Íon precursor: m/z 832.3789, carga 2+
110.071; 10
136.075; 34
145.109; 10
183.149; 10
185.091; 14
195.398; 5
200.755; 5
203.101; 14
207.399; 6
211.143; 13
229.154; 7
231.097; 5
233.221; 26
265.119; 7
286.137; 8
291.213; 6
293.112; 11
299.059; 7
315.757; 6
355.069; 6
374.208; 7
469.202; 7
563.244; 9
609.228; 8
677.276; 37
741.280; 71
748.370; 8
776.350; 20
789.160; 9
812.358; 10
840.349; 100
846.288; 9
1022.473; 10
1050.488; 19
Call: [iTRAQ4plex]-M[Oxidation]C[Methylthio]SVNVPLYETTT, about even
Fragment ions: 840.349 b6, 741.280 b5, 136.075 Imm-Y, 776.350 b6-CH4SO, 1050.488 b8, 203.101 y2-H2O, 211.143 int(PL), 293.112 int(YE), 145.109 intact tag, 812.358 a6, 183.149 int(PL-CO), 563.244 b4-CH4SO, 609.228 b4-H2O, 265.119 int(YE-CO), 374.208 int(PLY), 231.097 int(ET)

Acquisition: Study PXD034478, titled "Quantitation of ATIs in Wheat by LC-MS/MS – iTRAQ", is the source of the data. Species listed for the study: Triticum aestivum and Triticum turgidum subsp. durum. Amylase/trypsin inhibitors (ATIs) were silenced in common wheat (Bobwhite, by RNAi) and durum wheat (Svevo, by CRISPR-Cas9 editing), and controls and silenced lines were compared by several LC-MS/MS quantitation approaches. In this iTRAQ dataset each durum or common wheat repetition combined the control cultivar (two channels) and one silenced line (two channels) in a 4-plex, fractionated into 12 high-pH fractions. Flour extracted with 50% 1-propanol/Tris/DTT (total extractable protein), acetone precipitation, trypsin digestion, iTRAQ 4-plex labelling, high-pH RP fractionation into 12 fractions, nanoLC on PepMap C18 with Q Exactive HF DDA. Sample conditions: material: wholemeal flour (grain); extract: total extractable protein (50% 1-propanol, Tris-HCl, DTT), tryptic peptides; itraq mix: control cultivar (114, 116) and ATI-silenced line (115, 117). enzyme=trypsin. Measured on Q Exactive HF.